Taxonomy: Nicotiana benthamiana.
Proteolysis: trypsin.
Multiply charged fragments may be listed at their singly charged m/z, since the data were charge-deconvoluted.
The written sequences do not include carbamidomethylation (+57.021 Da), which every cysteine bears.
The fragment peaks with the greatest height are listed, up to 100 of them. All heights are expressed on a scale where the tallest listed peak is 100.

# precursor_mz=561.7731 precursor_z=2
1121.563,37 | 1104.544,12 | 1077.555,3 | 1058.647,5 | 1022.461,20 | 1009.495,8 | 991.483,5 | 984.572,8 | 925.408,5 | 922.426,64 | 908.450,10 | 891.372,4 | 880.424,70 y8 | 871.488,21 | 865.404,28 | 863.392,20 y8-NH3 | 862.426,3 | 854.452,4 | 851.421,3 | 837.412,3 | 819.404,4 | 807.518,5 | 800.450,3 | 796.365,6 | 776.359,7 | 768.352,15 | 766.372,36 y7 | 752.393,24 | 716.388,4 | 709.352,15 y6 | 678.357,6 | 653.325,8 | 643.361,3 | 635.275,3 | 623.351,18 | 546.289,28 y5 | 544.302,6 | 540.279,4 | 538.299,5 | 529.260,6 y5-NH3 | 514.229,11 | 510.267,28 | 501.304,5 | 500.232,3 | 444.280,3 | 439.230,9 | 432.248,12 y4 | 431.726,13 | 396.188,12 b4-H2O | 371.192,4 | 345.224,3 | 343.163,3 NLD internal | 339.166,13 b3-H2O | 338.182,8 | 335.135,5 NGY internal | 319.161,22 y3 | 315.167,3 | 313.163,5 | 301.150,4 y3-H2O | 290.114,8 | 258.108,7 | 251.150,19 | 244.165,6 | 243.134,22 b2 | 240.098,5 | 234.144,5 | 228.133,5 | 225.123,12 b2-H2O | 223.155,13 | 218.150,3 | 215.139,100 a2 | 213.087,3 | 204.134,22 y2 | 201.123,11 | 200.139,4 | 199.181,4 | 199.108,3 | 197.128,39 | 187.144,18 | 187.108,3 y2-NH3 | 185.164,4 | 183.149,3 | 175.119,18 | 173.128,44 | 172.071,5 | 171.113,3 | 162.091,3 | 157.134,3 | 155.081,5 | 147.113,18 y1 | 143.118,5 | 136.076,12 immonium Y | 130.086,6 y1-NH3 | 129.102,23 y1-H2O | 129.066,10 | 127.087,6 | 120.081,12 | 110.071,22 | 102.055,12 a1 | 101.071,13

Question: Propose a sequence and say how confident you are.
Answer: EINGYNLDGK (confidence 0.99)